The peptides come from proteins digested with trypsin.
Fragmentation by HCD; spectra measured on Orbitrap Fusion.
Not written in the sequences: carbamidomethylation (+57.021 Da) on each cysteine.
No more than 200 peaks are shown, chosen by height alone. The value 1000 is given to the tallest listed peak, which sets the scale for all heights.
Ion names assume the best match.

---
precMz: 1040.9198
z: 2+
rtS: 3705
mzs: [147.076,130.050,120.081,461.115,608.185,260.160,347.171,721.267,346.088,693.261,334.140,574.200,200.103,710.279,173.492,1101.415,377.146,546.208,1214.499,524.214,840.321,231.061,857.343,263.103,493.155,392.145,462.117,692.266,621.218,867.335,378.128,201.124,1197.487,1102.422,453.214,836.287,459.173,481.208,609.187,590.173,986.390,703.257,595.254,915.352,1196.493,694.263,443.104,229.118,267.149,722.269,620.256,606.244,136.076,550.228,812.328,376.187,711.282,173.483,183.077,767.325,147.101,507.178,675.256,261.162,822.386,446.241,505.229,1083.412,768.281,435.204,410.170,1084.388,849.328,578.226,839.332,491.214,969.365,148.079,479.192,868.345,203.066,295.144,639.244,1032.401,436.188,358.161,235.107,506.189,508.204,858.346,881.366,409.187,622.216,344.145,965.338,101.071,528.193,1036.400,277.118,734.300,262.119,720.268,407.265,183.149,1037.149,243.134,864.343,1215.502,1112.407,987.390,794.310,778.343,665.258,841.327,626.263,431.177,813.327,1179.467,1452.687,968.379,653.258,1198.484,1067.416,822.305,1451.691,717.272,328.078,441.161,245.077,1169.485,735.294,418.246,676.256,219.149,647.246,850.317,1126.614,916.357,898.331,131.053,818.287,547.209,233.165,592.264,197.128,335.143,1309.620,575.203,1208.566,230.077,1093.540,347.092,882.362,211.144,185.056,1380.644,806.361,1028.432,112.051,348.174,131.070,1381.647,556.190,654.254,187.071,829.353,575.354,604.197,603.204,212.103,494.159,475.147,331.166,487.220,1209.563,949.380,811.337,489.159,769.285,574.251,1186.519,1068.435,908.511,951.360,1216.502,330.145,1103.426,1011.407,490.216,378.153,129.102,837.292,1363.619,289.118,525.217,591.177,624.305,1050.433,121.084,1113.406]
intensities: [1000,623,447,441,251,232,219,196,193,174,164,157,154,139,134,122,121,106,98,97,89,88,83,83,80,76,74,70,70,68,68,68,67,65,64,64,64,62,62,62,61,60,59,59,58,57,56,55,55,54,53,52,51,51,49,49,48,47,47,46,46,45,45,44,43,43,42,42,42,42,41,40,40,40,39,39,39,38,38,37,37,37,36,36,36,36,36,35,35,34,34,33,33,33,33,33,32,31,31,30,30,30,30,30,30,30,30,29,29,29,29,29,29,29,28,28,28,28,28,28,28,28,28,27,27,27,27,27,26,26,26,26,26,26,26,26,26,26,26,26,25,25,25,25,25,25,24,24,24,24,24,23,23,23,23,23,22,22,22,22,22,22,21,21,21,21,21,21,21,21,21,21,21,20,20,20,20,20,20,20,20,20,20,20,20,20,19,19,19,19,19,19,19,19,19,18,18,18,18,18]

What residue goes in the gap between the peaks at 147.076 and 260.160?
Gap: 113.084 | Match: leucine or isoleucine (L/I) | Residue mass: 113.084

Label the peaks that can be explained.
imm(Q) at 101.071 | imm(F) at 120.081 | imm(F) isotope at 121.084 | y(1)-NH3+ at 130.050 | y(1)-NH3+ isotope at 131.053 | y(1)+ at 147.076 | y(1)+ isotope at 148.079 | b(2)+ at 187.071 | internal-DL-CO at 201.124 | internal-DD-CO at 203.066 | internal-DL at 229.118 | internal-ND at 230.077 | internal-DD at 231.061 | internal-LF-CO at 233.165 | internal-DF-CO at 235.107 | y(2)-NH3+ at 243.134 | internal-ED at 245.077 | y(2)+ at 260.160 | internal-LF at 261.162 | internal-FN at 262.119 | internal-DF at 263.103 | internal-FF-CO at 267.149 | internal-FE at 277.118 | internal-FF at 295.144 | b(3)+ at 334.140 | b(3)+ isotope at 335.143 | internal-DDI at 344.145 | internal-DDD at 346.088 | internal-DDD isotope at 347.092 | y(3)-NH3+ at 358.161 | internal-DLF at 376.187 | internal-FND at 377.146 | internal-FDD at 378.128 | internal-FND isotope at 378.153 | internal-DFE at 392.145 | internal-FFN at 409.187 | internal-DFF at 410.170 | a(4)+ at 453.214 | internal-DDDI at 459.173 | internal-DDDD at 461.115 | internal-DDDD isotope at 462.117 | b(4)+ at 481.208 | y(4)+ at 490.216 | internal-DLFD at 491.214 | internal-FDDD at 493.155 | internal-FDDD isotope at 494.159 | internal-FEDL at 505.229 | internal-NDFE at 506.189 | internal-DFFN at 524.214 | internal-DFFN isotope at 525.217 | b(5)-NH3+ at 578.226 | b(5)+ at 595.254 | b(6)-H2O+ at 692.266 | b(6)+ at 710.279 | b(6)+ isotope at 711.282 | y(6)+ at 720.268 | a(7)+ at 829.353 | b(7)-H2O+ at 839.332 | b(7)-NH3+ at 840.321 | b(7)-NH3+ isotope at 841.327 | y(7)-H2O+ at 849.328 | y(7)-NH3+ at 850.317 | b(7)+ at 857.343 | b(7)+ isotope at 858.346 | y(7)+ at 867.335 | y(7)+ isotope at 868.345 | b(8)-H2O+ at 968.379 | b(8)-NH3+ at 969.365 | b(8)+ at 986.390 | b(8)+ isotope at 987.390 | precursor-NH3++ at 1032.401 | b(9)-H2O+ at 1083.412 | b(9)-NH3+ at 1084.388 | b(9)+ at 1101.415 | b(9)+ isotope at 1102.422 | b(9)+ 2nd isotope at 1103.426 | b(10)-H2O+ at 1196.493 | b(10)-H2O+ isotope at 1197.487 | b(10)-H2O+ 2nd isotope at 1198.484 | b(10)+ at 1214.499 | b(10)+ isotope at 1215.502 | b(10)+ 2nd isotope at 1216.502

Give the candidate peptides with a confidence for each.
1. ADFFNDFEDLFDDDDIQ	firm, 99%

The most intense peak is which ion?
Identity of m/z 147.076: y(1)+ - the last residue (Q), charge 1+.